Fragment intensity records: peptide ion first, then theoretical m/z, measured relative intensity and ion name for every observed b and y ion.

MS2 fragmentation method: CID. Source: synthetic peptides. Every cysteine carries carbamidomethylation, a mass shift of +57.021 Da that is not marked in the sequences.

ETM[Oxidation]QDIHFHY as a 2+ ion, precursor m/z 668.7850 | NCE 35
[231.098,1.0] = b2; [319.140,19.0] = y2; [358.679,1.0] = y5(2+); [378.133,2.0] = b3; [416.193,2.0] = y6(2+)
[466.208,29.0] = y3; [480.222,2.0] = y7(2+); [506.192,5.0] = b4; [553.740,43.0] = y8(2+); [578.248,81.0] = b9(2+)
[603.267,100.0] = y4; [604.264,38.0] = y9(2+); [621.218,6.0] = b5; [716.352,33.0] = y5; [734.303,8.0] = b6
[831.378,23.0] = y6; [871.361,13.0] = b7; [959.437,13.0] = y7; [1018.430,6.0] = b8; [1106.472,3.0] = y8
[1155.489,3.0] = b9

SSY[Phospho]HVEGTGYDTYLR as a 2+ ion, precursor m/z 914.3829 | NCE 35
[288.203,4.0] = y2; [418.101,3.0] = b3; [451.266,5.0] = y3; [499.684,5.0] = b9(2+); [552.314,43.0] = y4
[555.160,31.0] = b4; [581.216,2.0] = b10(2+); [587.772,1.0] = y10(2+); [637.307,1.0] = y11(2+); [638.730,1.0] = b11(2+)
[654.228,65.0] = b5; [667.341,13.0] = y5; [705.836,15.0] = y12(2+); [770.785,2.0] = b13(2+); [783.271,61.0] = b6
[827.351,25.0] = y13(2+); [830.404,16.0] = y6; [840.292,15.0] = b7; [870.867,18.0] = y14(2+); [887.426,57.0] = y7
[941.340,5.0] = b8; [988.473,18.0] = y8; [998.362,5.0] = b9; [1045.495,93.0] = y9; [1161.425,8.0] = b10
[1174.537,100.0] = y10; [1273.606,39.0] = y11; [1276.452,35.0] = b11; [1377.500,3.0] = b12; [1410.665,7.0] = y12
[1540.563,2.0] = b13; [1653.694,11.0] = y13

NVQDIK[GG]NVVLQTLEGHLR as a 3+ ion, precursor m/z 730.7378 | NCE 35
[213.135,1.3] = y3(2+); [214.119,6.2] = b2; [241.645,5.0] = y4(2+); [288.203,13.8] = y2; [306.167,2.5] = y5(2+)
[342.177,11.3] = b3; [362.709,3.8] = y6(2+); [406.717,2.5] = b6(2+); [413.233,20.0] = y7(2+); [425.262,12.5] = y3
[457.204,20.0] = b4; [477.262,6.2] = y8(2+); [482.283,62.5] = y4; [513.272,6.2] = b8(2+); [533.804,23.7] = y9(2+)
[562.807,5.0] = b9(2+); [570.288,26.3] = b5; [583.338,20.0] = y10(2+); [611.326,72.5] = y5; [619.349,7.5] = b10(2+)
[632.872,7.5] = y11(2+); [683.378,11.3] = b11(2+); [689.894,55.0] = y12(2+); [724.410,23.7] = y6; [790.444,7.5] = b13(2+)
[810.963,76.3] = y13(2+); [812.426,20.0] = b6; [825.458,58.8] = y7; [854.965,32.5] = b14(2+); [867.505,40.0] = y14(2+)
[883.476,7.5] = b15(2+); [925.018,78.8] = y15(2+); [926.469,13.8] = b7; [952.005,15.0] = b16(2+); [953.516,41.3] = y8
[989.047,100.0] = y16(2+); [1008.547,12.5] = b17(2+); [1025.537,12.5] = b8; [1038.582,13.8] = y17(2+); [1066.600,38.8] = y9
[1124.606,15.0] = b9; [1165.669,11.3] = y10; [1237.690,6.2] = b10; [1264.737,1.3] = y11; [1365.749,2.5] = b11

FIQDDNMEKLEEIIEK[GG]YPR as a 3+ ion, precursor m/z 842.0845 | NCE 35
[261.160,8.0] = b2; [272.172,11.0] = y2; [339.190,4.0] = y4(2+); [389.218,16.0] = b3; [403.711,4.0] = y5(2+)
[435.235,25.0] = y3; [460.253,10.0] = y6(2+); [504.245,10.0] = b4; [516.795,11.0] = y7(2+); [561.250,5.0] = b9(2+)
[581.317,10.0] = y8(2+); [617.792,9.0] = b10(2+); [619.272,7.0] = b5; [645.838,8.0] = y9(2+); [677.373,62.0] = y4
[682.314,22.0] = b11(2+); [702.380,10.0] = y10(2+); [733.315,26.0] = b6; [746.835,48.0] = b12(2+); [766.428,23.0] = y11(2+)
[803.377,66.0] = b13(2+); [806.416,100.0] = y5; [830.949,13.0] = y12(2+); [859.919,12.0] = b14(2+); [864.356,7.0] = b7
[896.469,7.0] = y13(2+); [919.500,59.0] = y6; [924.440,9.0] = b15(2+); [953.491,24.0] = y14(2+); [993.398,11.0] = b8
[1011.004,7.0] = y15(2+); [1032.584,20.0] = y7; [1045.509,24.0] = b16(2+); [1068.518,58.0] = y16(2+); [1121.493,10.0] = b9
[1127.041,9.0] = b17(2+); [1132.547,71.0] = y17(2+); [1161.626,19.0] = y8; [1175.567,8.0] = b18(2+); [1189.089,6.0] = y18(2+)
[1234.577,10.0] = b10; [1290.669,6.0] = y9; [1363.620,8.0] = b11; [1403.753,3.0] = y10; [1492.662,7.0] = b12
[1605.746,10.0] = b13; [1718.831,3.0] = b14; [1847.873,3.0] = b15

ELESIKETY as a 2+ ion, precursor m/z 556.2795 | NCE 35
[182.081,19.0] = y1; [243.134,5.0] = b2; [283.129,8.0] = y2; [372.177,4.0] = b3; [412.171,3.0] = y3
[435.216,4.0] = y7(2+); [459.209,2.0] = b4; [465.743,7.0] = b8(2+); [540.266,100.0] = y4; [572.293,8.0] = b5
[653.350,14.0] = y5; [740.383,35.0] = y6; [829.430,5.0] = b7; [869.425,23.0] = y7; [930.478,27.0] = b8

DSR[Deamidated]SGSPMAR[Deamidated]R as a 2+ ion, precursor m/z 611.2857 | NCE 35
[175.119,3.0] = y1; [203.066,3.0] = b2; [332.204,10.0] = y2; [360.151,24.0] = b3; [403.241,14.0] = y3
[431.714,1.0] = y8(2+); [447.183,17.0] = b4; [504.205,3.0] = b5; [510.256,30.0] = y9(2+); [534.282,2.0] = y4
[553.772,9.0] = y10(2+); [591.237,25.0] = b6; [631.334,100.0] = y5; [718.366,20.0] = y6; [775.388,48.0] = y7
[819.330,6.0] = b8; [862.420,72.0] = y8; [890.367,5.0] = b9; [1047.452,7.0] = b10

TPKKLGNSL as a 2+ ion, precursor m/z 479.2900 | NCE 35
[199.108,10.0] = b2; [219.134,10.0] = y2; [313.205,2.0] = b6(2+); [316.192,1.0] = y6(2+); [327.203,6.0] = b3
[333.177,2.0] = y3; [370.227,11.0] = b7(2+); [380.240,100.0] = y7(2+); [390.198,3.0] = y4; [413.743,31.0] = b8(2+)
[428.766,90.0] = y8(2+); [455.298,7.0] = b4; [503.282,10.0] = y5; [568.382,6.0] = b5; [625.403,3.0] = b6
[631.377,29.0] = y6; [739.446,7.0] = b7; [759.472,35.0] = y7; [826.478,2.0] = b8; [856.525,2.0] = y8

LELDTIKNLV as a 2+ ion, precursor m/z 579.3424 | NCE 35
[231.170,5.6] = y2; [243.134,50.0] = b2; [345.213,5.6] = y3; [356.218,22.2] = b3; [458.279,8.3] = y8(2+)
[464.261,30.6] = b8(2+); [471.245,16.7] = b4; [473.308,36.1] = y4; [520.803,100.0] = b9(2+); [522.800,8.3] = y9(2+)
[572.293,8.3] = b5; [586.392,11.1] = y5; [685.377,33.3] = b6; [687.440,22.2] = y6; [802.467,33.3] = y7
[813.472,8.3] = b7; [915.551,75.0] = y8; [927.515,44.4] = b8; [1040.599,30.6] = b9

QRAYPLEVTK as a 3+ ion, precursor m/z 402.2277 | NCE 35
[143.087,1.0] = b2(2+); [147.113,6.0] = y1; [238.639,3.0] = y4(2+); [248.160,3.0] = y2; [260.137,16.0] = b4(2+)
[295.181,6.0] = y5(2+); [308.664,48.0] = b5(2+); [343.708,100.0] = y6(2+); [347.229,17.0] = y3; [356.204,15.0] = b3
[365.206,39.0] = b6(2+); [425.239,1.0] = y7(2+); [429.727,23.0] = b7(2+); [476.271,63.0] = y4; [479.261,4.0] = b8(2+)
[519.267,55.0] = b4; [529.785,4.0] = b9(2+); [538.809,3.0] = y9(2+); [589.356,20.0] = y5; [616.320,2.0] = b5
[686.408,30.0] = y6; [729.404,3.0] = b6

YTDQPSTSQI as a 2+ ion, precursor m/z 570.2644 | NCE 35
[260.160,4.0] = y2; [265.118,4.0] = b2; [347.193,25.0] = y3; [380.145,3.0] = b3; [448.240,10.0] = y4
[508.204,100.0] = b4; [535.272,10.0] = y5; [605.257,4.0] = b5; [632.325,92.0] = y6; [692.289,8.0] = b6
[760.384,3.0] = y7; [793.336,33.0] = b7; [880.368,7.0] = b8; [1008.427,16.0] = b9